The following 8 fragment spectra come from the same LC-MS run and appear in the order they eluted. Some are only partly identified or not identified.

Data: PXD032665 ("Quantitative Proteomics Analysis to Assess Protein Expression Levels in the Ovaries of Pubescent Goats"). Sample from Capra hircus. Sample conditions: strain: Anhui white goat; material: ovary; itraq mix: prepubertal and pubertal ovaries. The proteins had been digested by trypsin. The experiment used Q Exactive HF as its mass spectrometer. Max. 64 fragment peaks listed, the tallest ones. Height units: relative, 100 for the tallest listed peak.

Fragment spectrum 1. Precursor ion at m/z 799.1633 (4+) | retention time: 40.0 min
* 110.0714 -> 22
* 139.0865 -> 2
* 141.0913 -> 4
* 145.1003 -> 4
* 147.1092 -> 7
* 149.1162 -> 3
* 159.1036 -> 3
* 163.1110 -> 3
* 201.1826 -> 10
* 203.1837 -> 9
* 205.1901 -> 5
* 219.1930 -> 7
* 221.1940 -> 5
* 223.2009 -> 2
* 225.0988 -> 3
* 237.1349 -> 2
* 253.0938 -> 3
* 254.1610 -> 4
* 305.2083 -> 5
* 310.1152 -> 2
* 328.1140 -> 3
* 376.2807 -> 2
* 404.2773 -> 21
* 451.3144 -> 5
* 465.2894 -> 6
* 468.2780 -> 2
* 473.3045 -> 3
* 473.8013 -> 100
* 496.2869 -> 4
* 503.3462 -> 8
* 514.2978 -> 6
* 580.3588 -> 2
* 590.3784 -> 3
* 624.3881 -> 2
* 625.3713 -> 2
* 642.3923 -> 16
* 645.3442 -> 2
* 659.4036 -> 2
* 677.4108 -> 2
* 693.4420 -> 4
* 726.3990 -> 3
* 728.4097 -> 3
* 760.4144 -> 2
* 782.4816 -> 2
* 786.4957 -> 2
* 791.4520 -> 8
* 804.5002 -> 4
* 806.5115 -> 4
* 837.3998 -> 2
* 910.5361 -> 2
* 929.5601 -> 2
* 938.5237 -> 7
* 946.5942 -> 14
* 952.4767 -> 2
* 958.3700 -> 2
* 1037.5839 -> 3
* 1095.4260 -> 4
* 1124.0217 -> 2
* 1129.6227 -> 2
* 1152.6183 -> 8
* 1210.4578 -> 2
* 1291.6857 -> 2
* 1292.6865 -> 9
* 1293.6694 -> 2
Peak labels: 451.3144 y_1 | 580.3588 y_2 | 693.4420 y_3 | 946.5942 y_5 | 473.8013 y_5(2+) | 760.4144 y_10(2+) | 952.4767 y_14(2+) | 404.2773 b_1 | 503.3462 b_2 | 590.3784 b_3 | 677.4108 b_4 | 791.4520 b_5 | 938.5237 b_6 | 1037.5839 b_7 | 1152.6183 b_8 | 645.3442 b_9(2+) | 837.3998 b_13(2+) | 1124.0217 b_18(2+) | 929.5601 y_5-NH3 | 465.2894 y_5-NH3(2+) | 659.4036 b_4-H2O | 376.2807 a_1 | 225.0988 int(DH-CO) | 253.0938 int(DH) | 254.1610 int(PR) | 310.1152 int(DHG) | 328.1140 int(PDD) | 496.2869 int(PRLE) | 110.0714 immonium H
Leading candidate: [iTRAQ8plex]-VVSSNFVDHGPDDESLEDPRLEK[iTRAQ8plex] via the M+1 peak
Conf.: secure, 99%
Modifications: an iTRAQ 8-plex tag on the N-terminus and an iTRAQ 8-plex tag on K23
Precursor neutral mass: 3192.624 Da (M+1 peak)

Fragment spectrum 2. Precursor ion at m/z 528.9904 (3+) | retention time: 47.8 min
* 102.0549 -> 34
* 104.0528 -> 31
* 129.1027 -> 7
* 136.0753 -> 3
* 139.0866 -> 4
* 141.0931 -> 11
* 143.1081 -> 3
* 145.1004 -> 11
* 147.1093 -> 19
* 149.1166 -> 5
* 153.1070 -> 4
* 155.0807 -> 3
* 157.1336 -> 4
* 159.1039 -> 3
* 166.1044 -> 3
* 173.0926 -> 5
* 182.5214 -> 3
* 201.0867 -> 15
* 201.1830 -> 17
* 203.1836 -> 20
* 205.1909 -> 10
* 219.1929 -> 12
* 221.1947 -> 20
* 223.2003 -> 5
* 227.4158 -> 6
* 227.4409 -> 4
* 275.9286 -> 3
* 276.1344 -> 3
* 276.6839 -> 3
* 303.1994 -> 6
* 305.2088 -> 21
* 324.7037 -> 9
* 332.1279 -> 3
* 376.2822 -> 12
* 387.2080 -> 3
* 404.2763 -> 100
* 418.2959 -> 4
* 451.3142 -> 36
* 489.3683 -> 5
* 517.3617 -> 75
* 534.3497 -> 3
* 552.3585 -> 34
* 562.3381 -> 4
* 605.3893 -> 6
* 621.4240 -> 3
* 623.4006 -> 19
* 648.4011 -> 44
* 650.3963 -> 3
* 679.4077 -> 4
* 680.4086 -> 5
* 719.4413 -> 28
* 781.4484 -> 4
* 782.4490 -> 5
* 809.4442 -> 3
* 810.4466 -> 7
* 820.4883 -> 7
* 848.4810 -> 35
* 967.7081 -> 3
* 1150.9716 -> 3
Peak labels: 451.3142 y_1 | 552.3585 y_2 | 276.6839 y_2(2+) | 623.4006 y_3 | 404.2763 b_1 | 517.3617 b_2 | 648.4011 b_3 | 719.4413 b_4 | 848.4810 b_5 | 534.3497 y_2-H2O | 605.3893 y_3-H2O | 303.1994 y_3-H2O(2+) | 376.2822 a_1 | 489.3683 a_2 | 820.4883 a_5 | 155.0807 int(AT-H2O) | 173.0926 int(AT) | 201.0867 int(AE) | 332.1279 int(MAE) | 102.0549 immonium E | 104.0528 immonium M | 305.2088 tag ion
Leading candidate: [iTRAQ8plex]-VIMAELATK[iTRAQ8plex] via the M+1 peak
Conf.: secure, 99%
Modifications: an iTRAQ 8-plex tag on the N-terminus and an iTRAQ 8-plex tag on K9
Source protein: Nicotinamide-nucleotide adenylyltransferase (NMNAT1, A0A452EBK0)
Precursor neutral mass: 1583.949 Da (M+1 peak)

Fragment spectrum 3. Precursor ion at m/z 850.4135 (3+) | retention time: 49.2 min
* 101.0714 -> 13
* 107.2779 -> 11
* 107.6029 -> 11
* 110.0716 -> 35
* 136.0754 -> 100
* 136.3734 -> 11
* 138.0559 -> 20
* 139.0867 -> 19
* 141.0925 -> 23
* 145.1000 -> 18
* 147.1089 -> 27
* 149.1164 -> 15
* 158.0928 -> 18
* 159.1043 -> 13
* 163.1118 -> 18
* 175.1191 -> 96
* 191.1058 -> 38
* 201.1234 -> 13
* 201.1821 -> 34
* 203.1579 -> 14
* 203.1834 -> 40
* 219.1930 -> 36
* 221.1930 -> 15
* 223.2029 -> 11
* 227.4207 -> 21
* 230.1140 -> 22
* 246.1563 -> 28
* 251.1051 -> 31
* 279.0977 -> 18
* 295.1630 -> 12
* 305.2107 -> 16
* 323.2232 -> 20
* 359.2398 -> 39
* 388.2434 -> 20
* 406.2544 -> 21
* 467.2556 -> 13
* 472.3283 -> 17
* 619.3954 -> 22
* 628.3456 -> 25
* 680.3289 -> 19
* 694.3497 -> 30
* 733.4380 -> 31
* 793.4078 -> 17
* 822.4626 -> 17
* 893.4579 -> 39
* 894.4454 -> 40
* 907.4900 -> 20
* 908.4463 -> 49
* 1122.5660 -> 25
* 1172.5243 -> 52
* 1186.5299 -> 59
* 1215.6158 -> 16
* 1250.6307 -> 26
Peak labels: 175.1191 y_1 | 246.1563 y_2 | 359.2398 y_3 | 472.3283 y_4 | 619.3954 y_5 | 733.4380 y_6 | 893.4579 y_7 | 1122.5660 y_9 | 1250.6307 y_11 | 406.2544 b_1 | 694.3497 b_3 | 793.4078 b_4 | 908.4463 b_5 | 1186.5299 b_7 | 158.0928 y_1-NH3 | 230.1140 int(TQ) | 251.1051 int(DY-CO) | 279.0977 int(DY) | 101.0714 immonium Q | 136.0754 immonium Y | 305.2107 tag ion
Leading candidate: [iTRAQ8plex]-TC[Propionamide]NVDYDIGATQC[Carbamidomethyl]NFILAR
Conf.: favoured, 75%
Precursor neutral mass: 2548.219 Da

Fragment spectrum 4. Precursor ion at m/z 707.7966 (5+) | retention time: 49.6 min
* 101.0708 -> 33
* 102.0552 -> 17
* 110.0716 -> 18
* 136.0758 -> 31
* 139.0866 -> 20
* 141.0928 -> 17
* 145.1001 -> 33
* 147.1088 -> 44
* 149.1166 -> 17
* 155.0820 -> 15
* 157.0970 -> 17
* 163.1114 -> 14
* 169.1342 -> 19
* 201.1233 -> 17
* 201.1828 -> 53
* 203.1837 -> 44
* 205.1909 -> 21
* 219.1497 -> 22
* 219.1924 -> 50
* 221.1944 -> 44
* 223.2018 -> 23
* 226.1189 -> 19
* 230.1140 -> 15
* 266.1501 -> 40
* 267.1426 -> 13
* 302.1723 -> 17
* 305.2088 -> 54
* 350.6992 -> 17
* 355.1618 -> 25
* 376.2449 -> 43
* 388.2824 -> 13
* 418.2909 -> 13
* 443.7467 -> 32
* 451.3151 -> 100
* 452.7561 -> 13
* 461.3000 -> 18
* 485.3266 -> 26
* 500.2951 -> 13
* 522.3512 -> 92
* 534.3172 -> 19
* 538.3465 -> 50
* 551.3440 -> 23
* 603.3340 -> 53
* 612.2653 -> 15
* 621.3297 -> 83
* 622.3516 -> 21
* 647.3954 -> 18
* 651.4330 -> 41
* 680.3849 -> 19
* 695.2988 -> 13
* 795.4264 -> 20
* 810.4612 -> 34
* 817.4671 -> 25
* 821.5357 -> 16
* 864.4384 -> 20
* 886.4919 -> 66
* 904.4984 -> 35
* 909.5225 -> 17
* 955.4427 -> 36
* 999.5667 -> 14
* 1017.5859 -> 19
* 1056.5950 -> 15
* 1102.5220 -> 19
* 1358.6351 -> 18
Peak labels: 451.3151 y_1 | 522.3512 y_2 | 376.2449 b_1 | 534.3172 b_3 | 817.4671 b_6 | 904.4984 b_7 | 1017.5859 b_8 | 603.3340 b_4-H2O | 886.4919 b_7-H2O | 999.5667 b_8-H2O | 226.1189 int(PGA) | 355.1618 int(PGAE) | 647.3954 int(DVK[iTRAQ8plex]) | 810.4612 int(YDVK[iTRAQ8plex]) | 101.0708 immonium Q | 102.0552 immonium E | 136.0758 immonium Y | 305.2088 tag ion
Leading candidate: [iTRAQ8plex]-ATGSPVSIFVYDVK[iTRAQ8plex]PGAEEQTQVAK[iTRAQ8plex] via the M+1 peak
Conf.: probable, 85%
Modifications: an iTRAQ 8-plex tag on the N-terminus, an iTRAQ 8-plex tag on K14 and an iTRAQ 8-plex tag on K25
Source protein: N-terminal kinase-like protein (SCYL1, A0A8C2RXX7)
Precursor neutral mass: 3533.947 Da (M+1 peak)

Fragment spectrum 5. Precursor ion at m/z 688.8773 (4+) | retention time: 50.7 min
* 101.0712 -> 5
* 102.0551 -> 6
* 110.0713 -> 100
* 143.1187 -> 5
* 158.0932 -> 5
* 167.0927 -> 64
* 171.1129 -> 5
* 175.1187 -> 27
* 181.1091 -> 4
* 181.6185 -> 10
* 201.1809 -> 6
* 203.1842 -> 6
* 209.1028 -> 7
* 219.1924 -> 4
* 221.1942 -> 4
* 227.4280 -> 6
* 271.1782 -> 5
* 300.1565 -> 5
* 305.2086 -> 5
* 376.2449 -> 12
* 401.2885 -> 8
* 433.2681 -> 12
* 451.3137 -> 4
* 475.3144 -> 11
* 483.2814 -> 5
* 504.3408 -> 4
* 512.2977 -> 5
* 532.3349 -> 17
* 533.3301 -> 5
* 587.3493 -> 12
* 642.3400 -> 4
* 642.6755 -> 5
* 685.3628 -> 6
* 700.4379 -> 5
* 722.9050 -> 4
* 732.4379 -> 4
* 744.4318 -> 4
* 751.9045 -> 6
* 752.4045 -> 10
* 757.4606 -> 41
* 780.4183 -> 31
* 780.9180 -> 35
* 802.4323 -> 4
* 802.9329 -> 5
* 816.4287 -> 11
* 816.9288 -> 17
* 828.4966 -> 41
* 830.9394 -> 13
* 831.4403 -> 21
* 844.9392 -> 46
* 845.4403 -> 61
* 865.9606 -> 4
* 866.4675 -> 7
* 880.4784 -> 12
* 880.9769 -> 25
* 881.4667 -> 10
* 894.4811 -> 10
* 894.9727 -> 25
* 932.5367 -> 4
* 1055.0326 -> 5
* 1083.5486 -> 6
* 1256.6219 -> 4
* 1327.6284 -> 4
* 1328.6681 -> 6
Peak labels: 175.1187 y_1 | 401.2885 y_3 | 587.3493 y_5 | 700.4379 y_6 | 757.4606 y_7 | 828.4966 y_8 | 483.2814 y_9(2+) | 376.2449 b_1 | 475.3144 b_2 | 932.5367 b_6 | 722.9050 b_10(2+) | 780.4183 b_11(2+) | 844.9392 b_12(2+) | 894.4811 b_13(2+) | 642.3400 b_14(3+) | 158.0932 y_1-NH3 | 271.1782 y_2-NH3 | 143.1187 int(GL-CO) | 171.1129 int(GL) | 181.1091 int(HA-CO) | 209.1028 int(HA) | 300.1565 int(LGE) | 101.0712 immonium Q | 102.0551 immonium E | 110.0713 immonium H | 642.6755 b_14(3+) isotope | 780.9180 b_11(2+) isotope | 845.4403 b_12(2+) isotope
Leading candidate: [iTRAQ8plex]-AVLSAE[Carbamidomethyl]QLRDDEVHAGLGELLR
Conf.: uncertain, 55%
Precursor neutral mass: 2751.480 Da

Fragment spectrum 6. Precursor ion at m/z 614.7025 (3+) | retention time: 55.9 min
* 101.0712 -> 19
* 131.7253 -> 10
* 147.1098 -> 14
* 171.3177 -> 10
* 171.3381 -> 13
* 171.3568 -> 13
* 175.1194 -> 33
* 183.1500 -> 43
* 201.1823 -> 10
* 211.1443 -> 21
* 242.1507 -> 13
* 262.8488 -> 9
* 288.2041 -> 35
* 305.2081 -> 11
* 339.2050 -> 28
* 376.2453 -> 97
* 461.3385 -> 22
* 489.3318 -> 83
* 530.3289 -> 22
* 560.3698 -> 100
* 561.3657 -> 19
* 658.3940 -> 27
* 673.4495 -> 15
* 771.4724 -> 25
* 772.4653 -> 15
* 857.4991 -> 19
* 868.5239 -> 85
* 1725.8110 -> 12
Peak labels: 175.1194 y_1 | 288.2041 y_2 | 530.3289 y_4 | 658.3940 y_5 | 771.4724 y_6 | 868.5239 y_7 | 376.2453 b_1 | 489.3318 b_2 | 560.3698 b_3 | 673.4495 b_4 | 857.4991 b_6-H2O | 461.3385 a_2 | 183.1500 int(PL-CO) | 211.1443 int(PL) | 242.1507 int(LQ) | 339.2050 int(PLQ) | 101.0712 immonium Q
Leading candidate: [iTRAQ8plex]-ALALN[Deamidated]SVPLQLELR
Conf.: probable, 90%
Modifications: an iTRAQ 8-plex tag on the N-terminus and deamidation on N5
Precursor error: -3.9 ppm
Precursor neutral mass: 1841.086 Da

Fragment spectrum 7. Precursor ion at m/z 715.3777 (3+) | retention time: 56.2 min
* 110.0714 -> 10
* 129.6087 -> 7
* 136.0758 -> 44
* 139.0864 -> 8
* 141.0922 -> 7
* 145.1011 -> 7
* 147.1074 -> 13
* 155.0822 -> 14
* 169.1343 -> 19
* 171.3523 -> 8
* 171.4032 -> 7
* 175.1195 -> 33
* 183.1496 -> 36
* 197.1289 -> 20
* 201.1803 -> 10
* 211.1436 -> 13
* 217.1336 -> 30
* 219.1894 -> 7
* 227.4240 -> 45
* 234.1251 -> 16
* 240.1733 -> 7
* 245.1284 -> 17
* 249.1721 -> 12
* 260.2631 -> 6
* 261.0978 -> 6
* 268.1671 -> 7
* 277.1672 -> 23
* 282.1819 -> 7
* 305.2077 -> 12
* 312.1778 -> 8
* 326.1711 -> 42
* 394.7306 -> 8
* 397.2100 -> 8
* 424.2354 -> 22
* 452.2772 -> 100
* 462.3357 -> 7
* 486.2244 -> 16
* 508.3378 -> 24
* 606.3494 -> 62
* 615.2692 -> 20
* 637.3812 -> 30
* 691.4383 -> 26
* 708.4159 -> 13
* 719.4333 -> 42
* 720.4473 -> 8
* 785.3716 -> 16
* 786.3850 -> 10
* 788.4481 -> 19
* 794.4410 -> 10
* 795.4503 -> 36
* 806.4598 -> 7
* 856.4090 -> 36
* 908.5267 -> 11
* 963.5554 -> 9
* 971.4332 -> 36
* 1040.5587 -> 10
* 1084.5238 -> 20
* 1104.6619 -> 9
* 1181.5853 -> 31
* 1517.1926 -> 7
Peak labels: 175.1195 y_1 | 312.1778 y_2 | 486.2244 y_3 | 615.2692 y_4 | 785.3716 y_6 | 856.4090 y_7 | 971.4332 y_8 | 1084.5238 y_9 | 1181.5853 y_10 | 452.2772 b_1 | 606.3494 b_3 | 719.4333 b_4 | 963.5554 b_6 | 268.1671 int(PGI) | 326.1711 int(PLD) | 397.2100 int(PLDA) | 110.0714 immonium H
Leading candidate: [iTRAQ8plex]-FPGIPFPLDAAVEC[Propionamide]HR
Conf.: favoured, 75%
Precursor neutral mass: 2143.111 Da

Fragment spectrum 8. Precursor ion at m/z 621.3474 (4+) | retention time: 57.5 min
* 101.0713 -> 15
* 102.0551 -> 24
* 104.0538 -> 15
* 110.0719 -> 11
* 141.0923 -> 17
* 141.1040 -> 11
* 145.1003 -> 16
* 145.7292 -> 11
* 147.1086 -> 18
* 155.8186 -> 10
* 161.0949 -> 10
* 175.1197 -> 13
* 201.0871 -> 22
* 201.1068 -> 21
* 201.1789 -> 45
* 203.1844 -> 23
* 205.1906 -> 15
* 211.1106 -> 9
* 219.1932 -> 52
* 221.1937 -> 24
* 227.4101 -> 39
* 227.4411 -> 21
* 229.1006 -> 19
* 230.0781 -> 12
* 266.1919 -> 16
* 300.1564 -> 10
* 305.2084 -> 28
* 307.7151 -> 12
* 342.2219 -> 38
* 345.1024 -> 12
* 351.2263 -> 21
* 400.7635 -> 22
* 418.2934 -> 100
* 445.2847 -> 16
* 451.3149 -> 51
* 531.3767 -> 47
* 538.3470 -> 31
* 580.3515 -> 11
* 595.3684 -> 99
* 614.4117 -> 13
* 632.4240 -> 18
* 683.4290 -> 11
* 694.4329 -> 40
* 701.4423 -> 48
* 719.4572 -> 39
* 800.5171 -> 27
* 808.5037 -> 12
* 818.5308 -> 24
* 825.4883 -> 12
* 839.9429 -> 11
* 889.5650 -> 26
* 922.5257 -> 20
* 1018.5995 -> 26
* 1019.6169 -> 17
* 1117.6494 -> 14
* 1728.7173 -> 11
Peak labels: 451.3149 y_1 | 538.3470 y_2 | 595.3684 y_3 | 694.4329 y_4 | 922.5257 y_6 | 418.2934 b_1 | 531.3767 b_2 | 632.4240 b_3 | 719.4572 b_4 | 818.5308 b_5 | 889.5650 b_6 | 1018.5995 b_7 | 614.4117 b_3-H2O | 701.4423 b_4-H2O | 800.5171 b_5-H2O | 201.0871 int(AE) | 229.1006 int(PM) | 345.1024 int(N[Deamidated]ND) | 102.0551 immonium E | 104.0538 immonium M | 305.2084 tag ion
Leading candidate: [iTRAQ8plex]-LITSVAEVVN[Deamidated]NDPMVGSK[iTRAQ8plex]
Conf.: outside chance, 35%
Other possibilities: [iTRAQ8plex]-LITSVAEVVNNDPMVGSK[iTRAQ8plex] via the M+1 peak (outside chance, 30%); [iTRAQ8plex]-LITSVAEVVNN[Deamidated]DPMVGSK[iTRAQ8plex] (outside chance, 25%)
The extra dalton could be deamidation or an isotope peak.
Precursor neutral mass: 2481.360 Da